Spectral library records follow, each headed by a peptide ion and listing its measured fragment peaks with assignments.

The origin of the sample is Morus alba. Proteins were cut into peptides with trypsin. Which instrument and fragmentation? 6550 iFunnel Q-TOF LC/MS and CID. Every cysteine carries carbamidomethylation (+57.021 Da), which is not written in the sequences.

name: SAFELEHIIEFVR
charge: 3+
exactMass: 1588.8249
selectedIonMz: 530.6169
Mz: [56.047, 60.043, 70.064, 85.027, 86.095, 102.053, 109.060, 110.069, 120.080, 131.080, 132.097, 137.055, 145.057, 155.070, 159.076, 166.082, 185.078, 191.120, 195.095, 197.077, 199.175, 211.091, 215.139, 225.119, 227.171, 246.121, 249.094, 270.175, 277.113, 280.067, 324.923, 380.196, 401.256, 420.735, 421.253, 436.148, 440.781, 442.249, 450.620, 457.762, 464.099, 466.019, 474.433, 477.280, 491.233, 506.778, 521.776, 550.289, 565.302, 567.775, 577.299, 578.325, 589.196, 633.851, 634.362, 642.854, 643.352, 663.369, 716.386, 716.878, 751.896, 769.365, 777.476, 913.517]
abundance: [0.191, 0.095, 0.152, 0.147, 0.391, 0.085, 0.088, 0.084, 0.843, 1.000, 0.125, 0.164, 0.121, 0.201, 0.183, 0.084, 0.113, 0.122, 0.076, 0.077, 0.171, 0.092, 0.077, 0.151, 0.110, 0.077, 0.133, 0.081, 0.180, 0.131, 0.083, 0.162, 0.191, 0.092, 0.127, 0.163, 0.116, 0.079, 0.114, 0.243, 0.191, 0.075, 0.125, 0.076, 0.115, 0.092, 0.156, 0.160, 0.127, 0.134, 0.126, 0.290, 0.088, 0.148, 0.162, 0.210, 0.282, 0.163, 0.423, 0.307, 0.274, 0.088, 0.114, 0.147]
annotation: [null, "a1", null, null, "imm(L/I)", "imm(E)", null, "imm(H)", "imm(F)", "a2", null, null, null, null, "b2", null, null, null, null, null, null, null, null, null, null, null, null, null, null, null, null, null, null, null, "y3", null, null, null, null, null, null, null, null, null, null, null, "y8(2+)", "y4", null, null, null, "y9(2+)", null, "y10-H2O(2+)", null, "y10(2+)", "y10(2+) isotope", "y5", "y11(2+)", null, "y12(2+)", null, null, "y7"]
Posterior probability: 0.99

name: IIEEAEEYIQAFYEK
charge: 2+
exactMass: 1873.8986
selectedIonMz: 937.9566
Mz: [84.079, 86.094, 145.114, 147.112, 166.083, 199.174, 201.081, 201.124, 212.132, 227.172, 276.137, 347.155, 372.181, 374.189, 386.349, 412.175, 439.215, 459.161, 484.170, 489.233, 493.184, 515.252, 528.453, 539.223, 556.292, 586.272, 600.319, 628.323, 634.335, 638.278, 650.959, 656.374, 657.328, 660.338, 685.344, 702.289, 716.301, 726.853, 741.419, 785.380, 788.306, 814.366, 833.343, 834.591, 860.393, 861.452, 864.361, 865.350, 866.722, 879.723, 881.107, 897.956, 906.163, 933.711, 1061.517, 1078.533, 1129.042, 1146.208, 1175.769, 1190.564, 1245.629, 1246.598, 1289.637, 1319.593]
abundance: [0.400, 0.280, 0.265, 1.000, 0.289, 0.291, 0.356, 0.352, 0.193, 0.861, 0.340, 0.193, 0.255, 0.234, 0.201, 0.219, 0.886, 0.334, 0.231, 0.260, 0.189, 0.293, 0.191, 0.195, 0.249, 0.550, 0.438, 0.185, 0.253, 0.178, 0.442, 0.300, 0.245, 0.356, 0.191, 0.334, 0.269, 0.250, 0.191, 0.374, 0.250, 0.198, 0.410, 0.201, 0.315, 0.353, 0.302, 0.288, 0.184, 0.254, 0.306, 0.296, 0.178, 0.296, 0.196, 0.385, 0.580, 0.211, 0.191, 0.281, 0.189, 0.294, 0.236, 0.184]
annotation: ["imm(K-NH3)", "imm(L/I)", null, "y1", null, null, null, null, null, "b2", null, null, null, null, null, null, "y3", null, null, null, null, null, null, null, "b5", "y4", null, null, null, null, null, null, "y5", null, "b6", null, null, null, null, "y6", null, "b7", null, null, null, null, null, null, null, null, null, null, null, null, "y8", null, null, null, null, "y9", null, null, "b11", "y10"]
Posterior probability: 0.99

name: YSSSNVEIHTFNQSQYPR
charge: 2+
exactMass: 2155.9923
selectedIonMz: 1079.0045
Mz: [157.103, 211.120, 215.135, 251.101, 255.142, 272.172, 289.108, 343.156, 415.149, 475.210, 479.225, 486.154, 499.207, 539.213, 558.206, 581.103, 583.299, 619.306, 621.249, 638.286, 673.407, 715.307, 734.768, 760.378, 779.386, 803.424, 858.391, 868.523, 880.409, 883.663, 892.421, 894.473, 911.306, 953.938, 963.780, 978.690, 993.746, 1017.454, 1018.433, 1018.512, 1026.929, 1039.494, 1040.528, 1041.773, 1049.923, 1058.508, 1059.963, 1070.018, 1070.464, 1070.498, 1071.770, 1080.953, 1084.176, 1113.391, 1118.537, 1128.856, 1140.533, 1277.587, 1337.671, 1374.092, 1390.679, 1402.676, 1519.758, 1594.752]
abundance: [0.277, 0.870, 0.253, 0.385, 0.302, 0.573, 0.453, 0.328, 0.358, 0.345, 0.359, 0.260, 0.259, 0.664, 0.651, 0.276, 0.296, 0.579, 0.316, 0.423, 0.606, 0.317, 0.424, 0.358, 0.297, 0.281, 0.282, 0.343, 0.541, 0.295, 0.940, 0.368, 0.276, 0.580, 0.361, 0.382, 0.361, 0.427, 0.368, 0.366, 0.470, 0.455, 0.302, 0.288, 0.377, 0.256, 0.325, 0.259, 0.459, 0.504, 0.276, 0.628, 0.391, 1.000, 0.333, 0.554, 0.512, 0.398, 0.389, 0.320, 0.308, 0.313, 0.267, 0.276]
annotation: [null, null, null, "b2", "y2-NH3", "y2", null, null, null, null, null, null, null, "b5", null, null, null, null, "b6-NH3", "b6", null, null, null, "y12(2+)", null, null, null, null, "b8", null, "y7", null, null, "y16(2+)", null, null, null, "b9", null, null, null, "y8", null, null, null, null, null, "precursor-H2O(2+)", null, "precursor-NH3(2+)", null, null, null, null, null, null, "y9", "y10", null, null, "y11", null, "y12", null]
Posterior probability: 0.99

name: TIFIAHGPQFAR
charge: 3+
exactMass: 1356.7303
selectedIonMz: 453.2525
Mz: [69.068, 74.058, 84.042, 86.095, 101.067, 104.053, 120.076, 147.107, 154.096, 158.024, 161.094, 171.111, 173.120, 174.131, 175.112, 183.111, 187.142, 215.138, 233.162, 243.143, 261.159, 312.669, 340.237, 341.145, 355.188, 363.159, 376.200, 395.235, 398.892, 401.501, 405.201, 406.704, 407.714, 419.731, 422.886, 434.720, 438.250, 438.492, 441.259, 442.228, 442.718, 449.248, 458.599, 460.235, 489.936, 493.204, 498.776, 499.271, 527.224, 537.324, 539.565, 543.811, 566.250, 572.306, 618.328, 621.328, 622.865, 623.343, 629.346, 675.354, 678.388, 690.395, 704.384, 883.459]
abundance: [0.043, 0.099, 0.042, 0.258, 0.046, 0.076, 0.040, 0.038, 0.030, 0.036, 0.046, 0.063, 0.039, 0.055, 0.029, 0.047, 1.000, 0.207, 0.077, 0.031, 0.058, 0.047, 0.070, 0.038, 0.029, 0.033, 0.044, 0.054, 0.040, 0.030, 0.036, 0.082, 0.058, 0.071, 0.068, 0.044, 0.050, 0.047, 0.046, 0.235, 0.052, 0.074, 0.032, 0.030, 0.060, 0.029, 0.101, 0.098, 0.039, 0.029, 0.072, 0.045, 0.036, 0.593, 0.042, 0.041, 0.055, 0.029, 0.041, 0.134, 0.029, 0.041, 0.035, 0.059]
annotation: [null, "a1", null, "imm(L/I)", null, null, null, null, null, null, null, null, null, null, null, null, "a2", "b2", "internal IF-CO", null, "internal IF", null, null, null, null, null, "y3-NH3", null, null, null, null, "y7(2+)", null, null, null, null, null, null, null, "y8(2+)", null, null, null, null, null, null, "y9(2+)", null, null, null, null, null, null, "y10(2+)", "y5", null, null, null, null, "y6", null, null, null, "y8"]
Posterior probability: 0.99

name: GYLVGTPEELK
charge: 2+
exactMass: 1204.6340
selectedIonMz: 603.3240
Mz: [70.065, 72.080, 86.097, 91.051, 110.104, 129.106, 140.069, 173.129, 175.117, 185.167, 193.095, 199.145, 213.098, 213.156, 221.091, 243.141, 260.197, 265.132, 267.111, 289.155, 329.674, 334.176, 346.228, 377.100, 377.166, 384.256, 392.719, 406.249, 426.077, 427.460, 433.241, 434.252, 441.230, 472.754, 473.236, 479.639, 484.253, 484.769, 493.274, 502.273, 502.756, 548.196, 554.116, 573.285, 589.288, 591.314, 594.309, 615.321, 669.636, 675.316, 684.355, 690.705, 708.356, 716.377, 722.879, 728.357, 755.381, 773.402, 801.389, 834.950, 838.829, 872.471, 873.459, 906.446]
abundance: [0.176, 0.692, 0.442, 0.132, 0.153, 0.128, 0.110, 0.231, 0.188, 0.306, 0.348, 0.207, 0.170, 0.131, 0.503, 0.131, 0.226, 0.159, 0.114, 0.201, 0.165, 1.000, 0.139, 0.197, 0.115, 0.166, 0.115, 0.128, 0.243, 0.257, 0.182, 0.145, 0.111, 0.145, 0.108, 0.136, 0.182, 0.158, 0.203, 0.190, 0.218, 0.145, 0.180, 0.181, 0.125, 0.145, 0.207, 0.152, 0.278, 0.196, 0.116, 0.157, 0.203, 0.127, 0.131, 0.104, 0.108, 0.894, 0.171, 0.266, 0.138, 0.594, 0.199, 0.140]
annotation: ["imm(P)", "imm(V)", "imm(L/I)", null, null, null, null, null, null, null, "a2", null, null, null, "b2", null, "y2", null, null, null, null, "b3", null, null, null, null, null, null, null, null, "b4", null, null, null, null, null, null, "y9-NH3(2+)", "y9(2+)", null, null, null, null, null, null, "b6", "precursor-H2O(2+)", null, null, null, null, null, null, "y6", null, null, "y7-H2O", "y7", null, null, null, "y8", null, null]
Posterior probability: 0.99

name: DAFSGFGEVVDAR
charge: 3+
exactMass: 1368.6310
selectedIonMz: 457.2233
Mz: [56.049, 72.080, 73.082, 86.076, 86.095, 88.038, 97.063, 101.070, 102.054, 119.046, 120.079, 129.103, 130.062, 133.082, 140.067, 141.064, 159.073, 159.091, 170.057, 172.071, 187.067, 197.077, 230.572, 230.630, 235.108, 246.155, 251.165, 264.623, 272.405, 280.160, 334.135, 358.188, 361.183, 388.897, 390.899, 395.164, 402.872, 403.164, 408.157, 420.225, 421.855, 435.435, 435.659, 439.673, 446.730, 450.909, 451.535, 451.577, 455.240, 460.255, 461.250, 471.284, 474.234, 496.220, 501.324, 541.259, 559.321, 577.752, 592.794, 688.360, 745.386, 811.326, 892.389, 949.457]
abundance: [0.059, 1.000, 0.122, 0.058, 0.284, 0.087, 0.067, 0.066, 0.081, 0.062, 0.180, 0.067, 0.137, 0.075, 0.150, 0.069, 0.301, 0.205, 0.139, 0.081, 0.172, 0.100, 0.088, 0.314, 0.099, 0.269, 0.077, 0.106, 0.121, 0.088, 0.064, 0.070, 0.205, 0.064, 0.093, 0.058, 0.091, 0.061, 0.085, 0.068, 0.070, 0.083, 0.090, 0.116, 0.071, 0.110, 0.058, 0.088, 0.066, 0.266, 0.137, 0.147, 0.121, 0.065, 0.065, 0.061, 0.145, 0.060, 0.069, 0.070, 0.093, 0.154, 0.076, 0.068]
annotation: [null, "imm(V)", "imm(V) isotope", null, null, "a1", null, null, "imm(E)", null, "imm(F)", null, null, null, null, null, null, null, null, null, null, null, null, "y4(2+)", "internal FS", "y2", null, null, null, "y5(2+)", "b3", null, "y3", null, null, null, null, "b4-H2O", null, null, null, null, null, null, "y8(2+)", null, "precursor-NH3(3+)", null, null, "y4", null, null, null, null, null, null, "y5", null, null, "y6", "y7", "b8", "b9-H2O", "y9"]
Posterior probability: 0.90